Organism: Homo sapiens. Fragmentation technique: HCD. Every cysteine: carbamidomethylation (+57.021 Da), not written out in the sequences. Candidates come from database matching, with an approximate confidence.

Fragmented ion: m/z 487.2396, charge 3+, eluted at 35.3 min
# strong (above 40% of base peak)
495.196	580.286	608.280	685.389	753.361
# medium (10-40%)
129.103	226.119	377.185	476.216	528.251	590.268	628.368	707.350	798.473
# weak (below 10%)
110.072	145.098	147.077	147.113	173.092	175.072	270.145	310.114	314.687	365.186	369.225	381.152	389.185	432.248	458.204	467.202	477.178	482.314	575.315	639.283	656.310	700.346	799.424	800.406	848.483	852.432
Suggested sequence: HGDAGGIVPQYSMK, 99%
Modified residues: none | Elemental formula: C63H98N18O20S | Calculated mass: 1458.6925 Da | Error: +3.0 ppm | Protein: Integrin alpha-9 (ITGA9, Q13797) | Protein positions: 400-413 | Observed mass: 1458.697 Da | Stretches of unproven order: H1-D3, S12-M13
Labelled peaks:
mz,ion
110.07,Imm-H
129.10,y1-H2O+
147.11,y1+
226.12,int PQ
310.11,b3+
365.19,y3+
377.19,y6++
381.15,b4+
389.19,int PQY
467.20,a6+
476.22,int PQYS
495.20,b6+
528.25,y4+
580.29,a7+
590.27,b7-H2O+
608.28,b7+
639.28,y5-NH3+
656.31,y5+
707.35,b8+
753.36,y6+
852.43,y7+